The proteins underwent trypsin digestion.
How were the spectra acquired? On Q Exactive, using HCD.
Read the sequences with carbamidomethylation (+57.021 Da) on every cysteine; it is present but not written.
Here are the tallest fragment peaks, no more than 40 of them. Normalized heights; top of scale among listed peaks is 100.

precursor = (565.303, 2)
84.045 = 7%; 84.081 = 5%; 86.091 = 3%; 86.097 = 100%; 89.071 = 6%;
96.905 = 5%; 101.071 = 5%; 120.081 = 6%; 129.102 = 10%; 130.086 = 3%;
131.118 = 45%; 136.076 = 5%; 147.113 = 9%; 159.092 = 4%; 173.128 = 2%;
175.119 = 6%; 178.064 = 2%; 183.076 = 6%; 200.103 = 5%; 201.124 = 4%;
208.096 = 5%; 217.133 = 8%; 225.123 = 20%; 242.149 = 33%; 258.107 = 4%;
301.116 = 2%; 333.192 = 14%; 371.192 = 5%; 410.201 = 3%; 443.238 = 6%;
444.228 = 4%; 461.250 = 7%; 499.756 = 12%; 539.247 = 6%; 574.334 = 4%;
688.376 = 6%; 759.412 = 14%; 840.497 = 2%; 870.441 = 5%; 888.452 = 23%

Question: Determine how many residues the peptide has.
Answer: Residue count: 9.

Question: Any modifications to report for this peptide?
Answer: The answer is no.

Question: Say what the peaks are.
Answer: 147.113 y1+ +K; 333.192 y2+ +W; 461.250 y3+ +Q; 574.334 y4+ +L; 688.376 y5+ +N; 759.412 y6+ +A; 888.452 y7+ +E; 242.149 b2+ +LQ; 371.192 b3+ +E; 129.102 y1-H2O+; 130.086 y1-NH3+; 443.238 y3-H2O+; 444.228 y3-NH3+; 870.441 y7-H2O+; 499.756 y8-H2O++; 225.123 b2-NH3+; 539.247 b5-NH3+; 258.107 QE internal; 84.045 immonium E-H2O; 84.081 immonium K-NH3; 86.097 immonium L/I; 101.071 immonium Q; 159.092 immonium W

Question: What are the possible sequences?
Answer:
1) LQEANLQWK [99%]

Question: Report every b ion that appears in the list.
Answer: b2 and b3.

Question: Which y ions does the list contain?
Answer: y1, y2, y3, y4, y5, y6 and y7.

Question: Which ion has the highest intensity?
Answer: m/z: 86.097 | Ion: immonium L/I | Description: the immonium ion of leucine or isoleucine

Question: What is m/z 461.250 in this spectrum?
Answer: m/z 461.250 is labelled y3+, which refers to the last 3 residues (QWK), charge 1+.